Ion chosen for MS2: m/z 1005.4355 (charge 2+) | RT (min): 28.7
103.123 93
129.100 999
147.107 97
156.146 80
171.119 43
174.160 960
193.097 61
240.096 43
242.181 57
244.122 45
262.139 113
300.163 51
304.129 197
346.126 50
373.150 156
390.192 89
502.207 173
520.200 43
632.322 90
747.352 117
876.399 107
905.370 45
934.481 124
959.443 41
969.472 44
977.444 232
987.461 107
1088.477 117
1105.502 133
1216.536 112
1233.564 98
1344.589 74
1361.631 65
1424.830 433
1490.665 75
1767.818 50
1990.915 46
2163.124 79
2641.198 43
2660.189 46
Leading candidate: [+27.9949]-FQSEEQQQTEDELQDK
ID confidence: good, 85%
Modifications: formylation on the N-terminus
Mass error: +3.3 ppm
Explained intensity: 35%
Bonds covered: 11 of 15
Order taken from the database: F1-Q2, S3-E4, E12-L13, D15-K16
Interpreted peaks: y2 = 262.139; b2 = 304.129; int SEE = 346.126; b3-H2O = 373.150; y3 = 390.192; b4 = 520.200; y5 = 632.322; y6 = 747.352; y7 = 876.399; b7 = 905.370; y8-H2O = 959.443; y8 = 977.444; y9-NH3 = 1088.477; y9 = 1105.502; y10-NH3 = 1216.536; y10 = 1233.564; y11-NH3 = 1344.589; y11 = 1361.631; y12 = 1490.665

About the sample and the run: The digesting enzyme was trypsin.